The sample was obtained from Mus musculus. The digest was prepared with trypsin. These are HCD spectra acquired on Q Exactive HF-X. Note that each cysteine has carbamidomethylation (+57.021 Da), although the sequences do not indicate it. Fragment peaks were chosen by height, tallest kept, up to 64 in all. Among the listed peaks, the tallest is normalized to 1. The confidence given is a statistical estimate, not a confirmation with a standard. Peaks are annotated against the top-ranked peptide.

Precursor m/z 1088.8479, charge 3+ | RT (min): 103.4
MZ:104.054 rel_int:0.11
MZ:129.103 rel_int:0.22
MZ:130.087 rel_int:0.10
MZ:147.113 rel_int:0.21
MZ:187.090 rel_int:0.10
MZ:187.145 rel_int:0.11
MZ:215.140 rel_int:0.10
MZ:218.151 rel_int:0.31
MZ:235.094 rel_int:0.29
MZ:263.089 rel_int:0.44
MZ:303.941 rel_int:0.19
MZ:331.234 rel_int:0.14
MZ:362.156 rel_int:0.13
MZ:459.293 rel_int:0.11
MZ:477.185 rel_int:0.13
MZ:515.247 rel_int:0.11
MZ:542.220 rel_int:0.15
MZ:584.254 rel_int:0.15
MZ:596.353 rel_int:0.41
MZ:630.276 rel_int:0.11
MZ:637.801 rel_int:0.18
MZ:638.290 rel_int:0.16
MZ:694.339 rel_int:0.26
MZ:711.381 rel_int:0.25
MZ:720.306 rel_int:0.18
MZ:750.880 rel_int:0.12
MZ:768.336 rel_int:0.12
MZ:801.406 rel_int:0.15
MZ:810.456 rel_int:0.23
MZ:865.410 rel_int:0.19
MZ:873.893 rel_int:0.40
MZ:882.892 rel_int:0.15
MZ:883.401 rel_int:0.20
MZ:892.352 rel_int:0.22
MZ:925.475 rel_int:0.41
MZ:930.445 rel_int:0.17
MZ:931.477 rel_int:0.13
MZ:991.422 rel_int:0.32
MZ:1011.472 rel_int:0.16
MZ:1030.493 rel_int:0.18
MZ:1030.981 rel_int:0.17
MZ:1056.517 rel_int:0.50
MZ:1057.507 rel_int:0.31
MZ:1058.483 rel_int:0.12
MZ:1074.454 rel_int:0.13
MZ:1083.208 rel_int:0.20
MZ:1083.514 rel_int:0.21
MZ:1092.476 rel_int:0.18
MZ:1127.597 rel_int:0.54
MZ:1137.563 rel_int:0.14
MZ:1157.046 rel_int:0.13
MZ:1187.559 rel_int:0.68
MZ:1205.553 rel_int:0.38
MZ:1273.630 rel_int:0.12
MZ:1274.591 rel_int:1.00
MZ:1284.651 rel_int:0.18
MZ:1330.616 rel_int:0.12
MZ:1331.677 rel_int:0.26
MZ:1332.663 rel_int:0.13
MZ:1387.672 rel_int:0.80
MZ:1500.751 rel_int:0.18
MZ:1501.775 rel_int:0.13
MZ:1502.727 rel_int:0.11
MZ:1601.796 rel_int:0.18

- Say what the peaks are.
  - y1 +K, 147.113
- y2 +A, 218.151
- y3 +I, 331.234
- y4 +Q, 459.293
- y5 +H, 596.353
- y6 +D, 711.381
- y7 +V, 810.456
- y8 +D, 925.475
- y9 +M, 1056.517
- y10 +M, 1187.559
- y11 +S, 1274.591
- y11(2+), 637.801
- y12 +L, 1387.672
- y12(2+), 694.339
- y13 +I, 1500.751
- y13(2+), 750.880
- y14 +T, 1601.796
- y14(2+), 801.406
- y19(2+), 1030.493
- y21(2+) +TI, 1137.563
- b2 +MM, 263.089
- b3 +V, 362.156
- b4 +D, 477.185
- b6 +KD, 720.306
- b8 +GD, 892.352
- b9 +V, 991.422
- b10 +T, 1092.476
- b11 +I, 1205.553
- b14(2+) +TND, 768.336
- b17(2+) +GAT, 882.892
- y1-H2O, 129.103
- y1-NH3, 130.087
- b10-H2O, 1074.454
- b17-H2O(2+), 873.893
- b20-NH3(2+), 1030.981
- a2, 235.094
- int TI-CO, 187.145
- int TI, 215.140
- imm M, 104.054
- b17(2+) M+1, 883.401

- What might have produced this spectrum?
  {"MMVDKDGDVTITNDGATILSMMDVDHQIAK": "99%"}

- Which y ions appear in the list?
  y1, y2, y3, y4, y5, y6, y7, y8, y9, y10, y11, y12, y13, y14, y19 and y21.